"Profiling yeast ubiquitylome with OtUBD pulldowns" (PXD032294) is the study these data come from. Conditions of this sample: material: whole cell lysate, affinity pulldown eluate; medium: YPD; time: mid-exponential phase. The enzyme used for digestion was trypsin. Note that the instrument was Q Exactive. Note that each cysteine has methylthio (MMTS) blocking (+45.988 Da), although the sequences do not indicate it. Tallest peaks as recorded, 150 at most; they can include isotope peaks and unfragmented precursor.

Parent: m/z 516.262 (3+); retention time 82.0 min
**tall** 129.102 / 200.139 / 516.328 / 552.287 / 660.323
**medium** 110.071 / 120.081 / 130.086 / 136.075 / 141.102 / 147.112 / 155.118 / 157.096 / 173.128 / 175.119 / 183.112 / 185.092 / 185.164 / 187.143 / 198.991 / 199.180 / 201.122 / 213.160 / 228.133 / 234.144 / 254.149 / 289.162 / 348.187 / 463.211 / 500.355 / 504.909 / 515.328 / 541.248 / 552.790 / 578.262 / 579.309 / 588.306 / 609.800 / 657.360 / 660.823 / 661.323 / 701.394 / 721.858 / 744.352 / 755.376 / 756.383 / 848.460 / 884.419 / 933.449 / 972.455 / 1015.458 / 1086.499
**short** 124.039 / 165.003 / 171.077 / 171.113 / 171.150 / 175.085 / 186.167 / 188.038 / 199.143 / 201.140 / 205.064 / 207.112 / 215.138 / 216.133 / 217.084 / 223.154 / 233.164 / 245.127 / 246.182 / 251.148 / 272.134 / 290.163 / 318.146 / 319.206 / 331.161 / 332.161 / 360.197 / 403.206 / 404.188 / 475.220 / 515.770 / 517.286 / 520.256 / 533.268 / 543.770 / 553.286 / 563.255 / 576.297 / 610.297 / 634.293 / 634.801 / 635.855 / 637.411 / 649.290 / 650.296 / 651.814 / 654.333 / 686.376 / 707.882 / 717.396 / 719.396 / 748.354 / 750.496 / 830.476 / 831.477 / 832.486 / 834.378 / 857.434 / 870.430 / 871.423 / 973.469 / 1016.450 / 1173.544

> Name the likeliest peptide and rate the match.
NITDLREEIDNSK
Assignment confidence: confident
Runners-up: n/a

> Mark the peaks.
147.112 y1
234.144 y2
348.187 y3
463.211 y4
576.297 y5
834.378 y7
552.287 y9^2+
609.800 y10^2+
660.323 y11^2+
228.133 b2
129.102 y1-H2O
130.086 y1-NH3
216.133 y2-H2O
331.161 y3-NH3
543.770 y9-NH3^2+
651.814 y11-NH3^2+
200.139 a2
201.140 a2 iso1
552.790 y9^2+ iso1
610.297 y10^2+ iso1
660.823 y11^2+ iso1
661.323 y11^2+ iso2

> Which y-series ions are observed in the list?
y1, y2, y3, y4, y5, y7, y9, y10 and y11.

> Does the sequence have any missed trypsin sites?
The number of missed sites is 1: after R6.

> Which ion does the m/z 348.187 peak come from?
The m/z 348.187 peak is y3, meaning the last 3 residues (NSK), charge 1+.